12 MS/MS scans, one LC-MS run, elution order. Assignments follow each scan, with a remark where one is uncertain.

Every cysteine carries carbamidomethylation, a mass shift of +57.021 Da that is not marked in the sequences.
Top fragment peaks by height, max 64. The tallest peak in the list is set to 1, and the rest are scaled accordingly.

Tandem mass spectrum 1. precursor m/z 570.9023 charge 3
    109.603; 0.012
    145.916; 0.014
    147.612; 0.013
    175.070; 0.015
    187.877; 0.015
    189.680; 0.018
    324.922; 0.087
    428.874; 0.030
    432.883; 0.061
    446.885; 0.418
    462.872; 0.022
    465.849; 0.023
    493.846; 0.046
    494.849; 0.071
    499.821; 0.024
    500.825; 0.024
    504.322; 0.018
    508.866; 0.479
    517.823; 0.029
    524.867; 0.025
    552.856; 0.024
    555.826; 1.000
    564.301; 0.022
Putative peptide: unknown

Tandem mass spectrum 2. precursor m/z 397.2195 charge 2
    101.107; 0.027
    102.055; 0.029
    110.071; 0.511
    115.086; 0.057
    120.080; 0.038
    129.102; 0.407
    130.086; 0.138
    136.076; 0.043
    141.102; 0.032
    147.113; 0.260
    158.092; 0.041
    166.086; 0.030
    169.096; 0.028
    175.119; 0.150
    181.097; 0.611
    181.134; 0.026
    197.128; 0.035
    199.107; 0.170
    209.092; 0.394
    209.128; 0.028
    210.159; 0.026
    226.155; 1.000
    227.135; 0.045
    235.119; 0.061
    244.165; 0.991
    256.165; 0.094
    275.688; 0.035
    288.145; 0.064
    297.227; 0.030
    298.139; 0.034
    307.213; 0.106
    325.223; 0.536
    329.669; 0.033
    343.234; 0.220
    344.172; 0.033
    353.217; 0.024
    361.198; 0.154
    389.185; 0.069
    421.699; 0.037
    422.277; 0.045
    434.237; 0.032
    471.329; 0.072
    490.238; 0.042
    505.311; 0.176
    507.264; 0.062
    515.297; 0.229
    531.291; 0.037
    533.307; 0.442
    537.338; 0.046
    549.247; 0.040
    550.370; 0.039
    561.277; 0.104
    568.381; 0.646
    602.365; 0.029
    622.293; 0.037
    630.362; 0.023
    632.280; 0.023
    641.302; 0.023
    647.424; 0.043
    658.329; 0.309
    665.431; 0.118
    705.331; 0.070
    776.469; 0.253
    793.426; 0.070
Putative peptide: unknown

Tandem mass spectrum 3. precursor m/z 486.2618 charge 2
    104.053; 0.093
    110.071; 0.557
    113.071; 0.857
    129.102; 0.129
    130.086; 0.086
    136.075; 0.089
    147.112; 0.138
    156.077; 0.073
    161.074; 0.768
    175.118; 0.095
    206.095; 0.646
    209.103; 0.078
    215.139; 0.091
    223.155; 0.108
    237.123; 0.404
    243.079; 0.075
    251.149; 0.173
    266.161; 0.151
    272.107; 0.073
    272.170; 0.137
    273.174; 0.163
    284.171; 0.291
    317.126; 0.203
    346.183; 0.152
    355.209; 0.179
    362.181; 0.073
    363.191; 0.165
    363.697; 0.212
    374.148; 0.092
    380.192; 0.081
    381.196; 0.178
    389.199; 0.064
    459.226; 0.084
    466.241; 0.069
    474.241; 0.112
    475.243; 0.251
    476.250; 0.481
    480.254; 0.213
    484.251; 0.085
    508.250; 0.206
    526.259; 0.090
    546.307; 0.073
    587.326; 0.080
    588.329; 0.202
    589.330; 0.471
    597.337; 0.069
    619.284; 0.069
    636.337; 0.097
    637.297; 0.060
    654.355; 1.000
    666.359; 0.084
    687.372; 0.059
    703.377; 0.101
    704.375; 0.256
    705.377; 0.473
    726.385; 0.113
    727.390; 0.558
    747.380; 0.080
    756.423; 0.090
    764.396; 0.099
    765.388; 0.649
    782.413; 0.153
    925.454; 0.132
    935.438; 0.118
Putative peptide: no peptide assigned

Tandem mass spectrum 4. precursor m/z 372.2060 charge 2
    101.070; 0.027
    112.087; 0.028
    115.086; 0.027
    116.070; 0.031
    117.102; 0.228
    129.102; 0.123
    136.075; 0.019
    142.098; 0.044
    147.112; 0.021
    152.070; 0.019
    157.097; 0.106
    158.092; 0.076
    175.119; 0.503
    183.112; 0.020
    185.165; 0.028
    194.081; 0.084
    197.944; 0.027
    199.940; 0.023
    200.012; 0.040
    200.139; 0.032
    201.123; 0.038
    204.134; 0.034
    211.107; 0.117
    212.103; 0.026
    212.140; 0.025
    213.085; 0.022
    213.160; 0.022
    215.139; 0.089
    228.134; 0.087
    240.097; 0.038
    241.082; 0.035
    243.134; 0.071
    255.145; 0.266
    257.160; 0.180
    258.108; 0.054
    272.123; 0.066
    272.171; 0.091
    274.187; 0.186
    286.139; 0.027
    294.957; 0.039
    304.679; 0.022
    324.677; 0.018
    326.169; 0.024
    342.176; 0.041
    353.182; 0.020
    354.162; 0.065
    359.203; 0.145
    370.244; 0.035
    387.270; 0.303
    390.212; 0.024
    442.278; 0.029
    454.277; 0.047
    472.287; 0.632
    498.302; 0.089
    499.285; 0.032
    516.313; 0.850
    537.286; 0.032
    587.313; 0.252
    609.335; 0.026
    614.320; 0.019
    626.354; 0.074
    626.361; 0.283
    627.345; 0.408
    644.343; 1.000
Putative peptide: VGDLSPR [confident]
Fragment annotation: 112.087 -> imm(R-17) | 129.102 -> a2 | 157.097 -> b2 | 158.092 -> y1-17 | 175.119 -> y1 | 183.112 -> internal LS-18 | 201.123 -> internal LS | 228.134 -> y4-17^2 | 255.145 -> y2-17 | 272.123 -> b3 | 272.171 -> y2 | 286.139 -> internal GDL | 342.176 -> y3-17 | 359.203 -> y3 | 454.277 -> y4-18 | 472.287 -> y4 | 587.313 -> y5

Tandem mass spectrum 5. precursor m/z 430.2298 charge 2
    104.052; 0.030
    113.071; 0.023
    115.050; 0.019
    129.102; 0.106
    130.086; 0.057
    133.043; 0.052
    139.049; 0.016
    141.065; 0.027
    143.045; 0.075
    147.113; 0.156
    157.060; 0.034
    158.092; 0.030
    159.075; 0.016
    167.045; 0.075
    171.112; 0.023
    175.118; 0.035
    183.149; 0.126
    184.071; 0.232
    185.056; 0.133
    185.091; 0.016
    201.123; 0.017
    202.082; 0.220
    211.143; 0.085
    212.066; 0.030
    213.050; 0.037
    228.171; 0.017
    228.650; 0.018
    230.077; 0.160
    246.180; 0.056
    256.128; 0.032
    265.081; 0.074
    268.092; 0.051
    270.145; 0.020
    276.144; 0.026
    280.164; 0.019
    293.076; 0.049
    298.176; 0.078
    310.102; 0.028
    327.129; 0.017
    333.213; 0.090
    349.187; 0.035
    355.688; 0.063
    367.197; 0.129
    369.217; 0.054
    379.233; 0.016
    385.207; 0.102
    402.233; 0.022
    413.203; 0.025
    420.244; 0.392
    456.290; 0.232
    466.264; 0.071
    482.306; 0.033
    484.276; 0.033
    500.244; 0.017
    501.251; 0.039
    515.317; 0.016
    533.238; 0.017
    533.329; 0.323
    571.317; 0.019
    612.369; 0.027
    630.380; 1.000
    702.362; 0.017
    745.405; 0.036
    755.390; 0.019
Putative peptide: NDPLSSVK [confident]
Fragment annotation: 129.102 -> y1-18 | 130.086 -> y1-17 | 147.113 -> y1 | 183.149 -> internal PL-28 | 201.123 -> internal LS | 202.082 -> a2 | 211.143 -> internal PL | 212.066 -> b2-18 | 213.050 -> b2-17 | 228.171 -> y2-18 | 230.077 -> b2 | 246.180 -> y2 | 280.164 -> internal PLS-18 | 298.176 -> internal PLS | 310.102 -> b3-17 | 327.129 -> b3 | 333.213 -> y3 | 385.207 -> internal PLSS | 402.233 -> y4-18 | 413.203 -> internal DPLS | 420.244 -> y4 | 484.276 -> internal PLSSV | 515.317 -> y5-18 | 533.329 -> y5 | 612.369 -> y6-18 | 630.380 -> y6 | 745.405 -> y7

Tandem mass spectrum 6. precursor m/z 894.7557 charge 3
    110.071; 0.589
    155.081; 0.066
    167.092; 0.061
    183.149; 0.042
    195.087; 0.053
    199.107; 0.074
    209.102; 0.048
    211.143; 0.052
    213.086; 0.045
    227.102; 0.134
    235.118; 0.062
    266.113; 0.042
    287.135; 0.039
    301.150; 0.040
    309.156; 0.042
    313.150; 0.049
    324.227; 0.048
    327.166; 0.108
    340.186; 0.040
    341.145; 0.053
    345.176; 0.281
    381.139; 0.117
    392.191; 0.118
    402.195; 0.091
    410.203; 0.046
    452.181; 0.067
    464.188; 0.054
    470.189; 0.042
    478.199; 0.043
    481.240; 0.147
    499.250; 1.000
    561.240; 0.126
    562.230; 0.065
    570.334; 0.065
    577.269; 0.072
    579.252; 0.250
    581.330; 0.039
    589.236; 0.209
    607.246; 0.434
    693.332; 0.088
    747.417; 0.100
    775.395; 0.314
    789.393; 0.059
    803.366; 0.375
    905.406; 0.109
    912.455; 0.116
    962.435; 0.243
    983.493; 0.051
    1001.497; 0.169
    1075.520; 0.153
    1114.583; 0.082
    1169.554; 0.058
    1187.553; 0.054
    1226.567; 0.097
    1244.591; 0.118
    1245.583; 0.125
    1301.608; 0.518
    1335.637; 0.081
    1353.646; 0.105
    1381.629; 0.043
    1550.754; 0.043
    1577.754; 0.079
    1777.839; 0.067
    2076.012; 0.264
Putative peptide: EGPDAHPILAADGHPELGPDGHPGPGTA [fairly confident]
Fragment annotation: 110.071 -> imm(H) | 155.081 -> internal GP | 167.092 -> internal GH-28 | 183.149 -> internal PI-28 | 195.087 -> internal GH | 199.107 -> internal PE-28 | 209.102 -> internal AH | 211.143 -> internal PI | 213.086 -> internal PD | 227.102 -> internal PE | 235.118 -> internal HP | 266.113 -> b3-18 | 309.156 -> internal PGPG | 313.150 -> internal GPGT | 324.227 -> internal PIL | 327.166 -> y4-18 | 340.186 -> internal PEL | 341.145 -> internal GPDA | 345.176 -> y4 | 381.139 -> b4-18 | 402.195 -> y5 | 410.203 -> internal PGPGT | 452.181 -> b5-18 | 470.189 -> b5 | 481.240 -> y6-18 | 499.250 -> y6 | 561.240 -> internal PDGHPG | 579.252 -> a6 | 581.330 -> internal PILAAD | 589.236 -> b6-18 | 607.246 -> b6 | 693.332 -> y8 | 905.406 -> y10 | 912.455 -> b9-18 | 962.435 -> y11 | 983.493 -> b10-18 | 1001.497 -> b10 | 1075.520 -> y12 | 1169.554 -> b24^2 | 1187.553 -> b12 | 1226.567 -> b13-18 | 1244.591 -> b13 | 1301.608 -> y14 | 1353.646 -> a14 | 1381.629 -> b14 | 1777.839 -> b18 | 2076.012 -> y22

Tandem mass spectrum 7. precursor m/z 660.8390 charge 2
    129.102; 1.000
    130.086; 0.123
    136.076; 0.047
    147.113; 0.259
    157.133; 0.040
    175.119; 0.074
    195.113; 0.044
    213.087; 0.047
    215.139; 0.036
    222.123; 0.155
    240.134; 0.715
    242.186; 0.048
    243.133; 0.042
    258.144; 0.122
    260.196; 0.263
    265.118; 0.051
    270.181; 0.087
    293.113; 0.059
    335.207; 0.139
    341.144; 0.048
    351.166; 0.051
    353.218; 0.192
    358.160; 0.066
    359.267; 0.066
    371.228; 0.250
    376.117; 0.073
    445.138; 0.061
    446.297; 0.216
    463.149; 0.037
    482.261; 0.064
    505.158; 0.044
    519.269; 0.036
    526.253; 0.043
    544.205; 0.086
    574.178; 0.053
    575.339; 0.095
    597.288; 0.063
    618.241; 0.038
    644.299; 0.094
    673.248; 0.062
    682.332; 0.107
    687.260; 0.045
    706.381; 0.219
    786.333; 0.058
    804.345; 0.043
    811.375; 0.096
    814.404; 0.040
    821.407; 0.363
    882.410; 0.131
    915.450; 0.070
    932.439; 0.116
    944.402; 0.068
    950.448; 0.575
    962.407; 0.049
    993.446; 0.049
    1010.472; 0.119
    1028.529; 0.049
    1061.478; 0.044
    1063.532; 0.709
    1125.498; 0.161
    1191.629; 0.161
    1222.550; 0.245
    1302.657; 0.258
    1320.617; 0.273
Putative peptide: EKLEDMESVLK [confident]
Fragment annotation: 129.102 -> y1-18 | 130.086 -> y1-17 | 147.113 -> y1 | 215.139 -> internal LE-28 | 240.134 -> b2-18 | 242.186 -> y2-18 | 243.133 -> internal LE | 258.144 -> b2 | 260.196 -> y2 | 353.218 -> b3-18 | 358.160 -> internal LED | 359.267 -> y3 | 371.228 -> b3 | 376.117 -> internal EDM | 446.297 -> y4 | 463.149 -> internal DMES | 482.261 -> b4-18 | 505.158 -> internal EDME | 575.339 -> y5 | 597.288 -> b5-18 | 706.381 -> y6 | 821.407 -> y7 | 932.439 -> y8-18 | 944.402 -> b8-18 | 950.448 -> y8 | 962.407 -> b8 | 1061.478 -> b9 | 1063.532 -> y9 | 1191.629 -> y10

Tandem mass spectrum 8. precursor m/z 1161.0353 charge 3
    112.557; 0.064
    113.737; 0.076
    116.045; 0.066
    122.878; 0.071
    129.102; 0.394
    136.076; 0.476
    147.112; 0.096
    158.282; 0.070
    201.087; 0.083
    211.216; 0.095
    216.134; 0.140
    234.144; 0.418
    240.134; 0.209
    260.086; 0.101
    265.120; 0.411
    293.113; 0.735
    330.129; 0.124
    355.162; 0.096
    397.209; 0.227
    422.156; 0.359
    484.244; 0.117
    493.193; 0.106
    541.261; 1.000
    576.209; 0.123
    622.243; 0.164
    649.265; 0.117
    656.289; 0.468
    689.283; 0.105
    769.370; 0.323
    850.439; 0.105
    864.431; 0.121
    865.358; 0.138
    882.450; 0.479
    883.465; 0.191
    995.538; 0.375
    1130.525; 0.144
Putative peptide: unidentified

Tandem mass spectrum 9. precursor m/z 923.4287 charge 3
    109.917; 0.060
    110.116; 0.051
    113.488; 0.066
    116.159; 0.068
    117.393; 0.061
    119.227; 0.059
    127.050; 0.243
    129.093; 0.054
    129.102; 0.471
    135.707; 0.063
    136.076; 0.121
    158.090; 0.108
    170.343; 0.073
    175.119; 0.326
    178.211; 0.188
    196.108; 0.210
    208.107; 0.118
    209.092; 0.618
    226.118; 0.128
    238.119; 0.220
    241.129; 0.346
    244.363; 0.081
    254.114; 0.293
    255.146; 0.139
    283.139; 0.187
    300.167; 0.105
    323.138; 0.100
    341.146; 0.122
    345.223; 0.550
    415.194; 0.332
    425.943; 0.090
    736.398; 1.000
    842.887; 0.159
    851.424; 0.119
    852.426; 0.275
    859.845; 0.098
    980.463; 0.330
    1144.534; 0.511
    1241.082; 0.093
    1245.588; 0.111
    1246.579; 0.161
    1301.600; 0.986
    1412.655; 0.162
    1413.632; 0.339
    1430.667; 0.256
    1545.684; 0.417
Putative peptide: none found

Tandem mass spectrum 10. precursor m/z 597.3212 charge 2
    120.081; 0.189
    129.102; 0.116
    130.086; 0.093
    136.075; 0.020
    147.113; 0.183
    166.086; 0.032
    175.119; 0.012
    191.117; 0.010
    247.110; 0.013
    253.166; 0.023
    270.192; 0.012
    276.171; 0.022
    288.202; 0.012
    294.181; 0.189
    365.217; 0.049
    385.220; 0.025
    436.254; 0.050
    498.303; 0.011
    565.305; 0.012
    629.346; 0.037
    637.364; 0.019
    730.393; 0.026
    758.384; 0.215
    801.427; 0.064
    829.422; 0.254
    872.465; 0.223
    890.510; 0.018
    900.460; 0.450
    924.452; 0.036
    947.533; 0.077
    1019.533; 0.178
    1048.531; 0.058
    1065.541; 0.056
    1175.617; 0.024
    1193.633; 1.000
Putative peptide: LRDLMEAAFK [confident]
Fragment annotation: 120.081 -> imm(F) | 129.102 -> y1-18 | 130.086 -> y1-17 | 147.113 -> y1 | 253.166 -> b2-17 | 270.192 -> b2 | 276.171 -> y2-18 | 294.181 -> y2 | 365.217 -> y3 | 385.220 -> b3 | 436.254 -> y4 | 498.303 -> b4 | 629.346 -> b5 | 730.393 -> a6 | 758.384 -> b6 | 801.427 -> a7 | 829.422 -> b7 | 872.465 -> a8 | 900.460 -> b8 | 924.452 -> y8 | 1193.633 -> precursor

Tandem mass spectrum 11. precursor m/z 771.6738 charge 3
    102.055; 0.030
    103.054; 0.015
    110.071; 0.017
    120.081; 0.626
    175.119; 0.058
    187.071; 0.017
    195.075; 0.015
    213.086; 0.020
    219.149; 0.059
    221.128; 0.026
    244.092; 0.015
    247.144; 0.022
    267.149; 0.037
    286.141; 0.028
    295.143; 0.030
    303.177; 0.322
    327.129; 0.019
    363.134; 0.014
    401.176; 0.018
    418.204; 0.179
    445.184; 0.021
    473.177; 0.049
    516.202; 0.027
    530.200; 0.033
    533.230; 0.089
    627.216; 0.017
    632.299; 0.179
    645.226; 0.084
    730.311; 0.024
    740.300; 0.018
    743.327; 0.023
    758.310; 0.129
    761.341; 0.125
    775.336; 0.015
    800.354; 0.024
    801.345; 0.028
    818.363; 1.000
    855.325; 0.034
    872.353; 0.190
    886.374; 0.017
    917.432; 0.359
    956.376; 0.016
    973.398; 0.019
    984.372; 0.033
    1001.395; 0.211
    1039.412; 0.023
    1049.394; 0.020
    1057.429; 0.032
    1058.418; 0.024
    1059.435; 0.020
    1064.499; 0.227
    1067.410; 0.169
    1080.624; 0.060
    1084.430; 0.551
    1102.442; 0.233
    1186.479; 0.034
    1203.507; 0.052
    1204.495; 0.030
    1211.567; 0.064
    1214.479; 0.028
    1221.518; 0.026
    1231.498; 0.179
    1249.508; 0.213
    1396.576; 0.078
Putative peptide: none found

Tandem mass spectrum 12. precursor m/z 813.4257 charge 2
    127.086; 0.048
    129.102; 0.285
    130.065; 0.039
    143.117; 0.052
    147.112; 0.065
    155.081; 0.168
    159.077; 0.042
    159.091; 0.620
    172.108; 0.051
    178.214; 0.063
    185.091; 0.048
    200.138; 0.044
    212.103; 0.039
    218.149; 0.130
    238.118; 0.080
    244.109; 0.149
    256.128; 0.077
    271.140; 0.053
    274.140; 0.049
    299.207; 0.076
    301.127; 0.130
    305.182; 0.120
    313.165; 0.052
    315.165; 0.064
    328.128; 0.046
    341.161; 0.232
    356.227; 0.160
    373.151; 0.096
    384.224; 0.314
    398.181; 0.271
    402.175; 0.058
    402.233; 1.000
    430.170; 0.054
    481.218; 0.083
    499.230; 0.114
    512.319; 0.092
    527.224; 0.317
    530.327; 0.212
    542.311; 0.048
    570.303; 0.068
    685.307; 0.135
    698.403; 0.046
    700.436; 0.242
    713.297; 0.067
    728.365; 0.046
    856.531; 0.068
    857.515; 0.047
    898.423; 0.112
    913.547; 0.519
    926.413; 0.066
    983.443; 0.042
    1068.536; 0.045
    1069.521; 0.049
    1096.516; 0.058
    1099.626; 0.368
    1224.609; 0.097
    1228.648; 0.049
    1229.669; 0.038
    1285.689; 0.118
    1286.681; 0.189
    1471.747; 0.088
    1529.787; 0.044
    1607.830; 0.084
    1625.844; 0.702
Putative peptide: unknown

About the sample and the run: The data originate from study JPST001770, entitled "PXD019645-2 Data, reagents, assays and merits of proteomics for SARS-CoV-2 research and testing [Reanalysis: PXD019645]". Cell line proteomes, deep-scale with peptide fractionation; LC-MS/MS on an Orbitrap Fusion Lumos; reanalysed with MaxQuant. Enzyme: trypsin. The spectra were recorded on Orbitrap Fusion Lumos.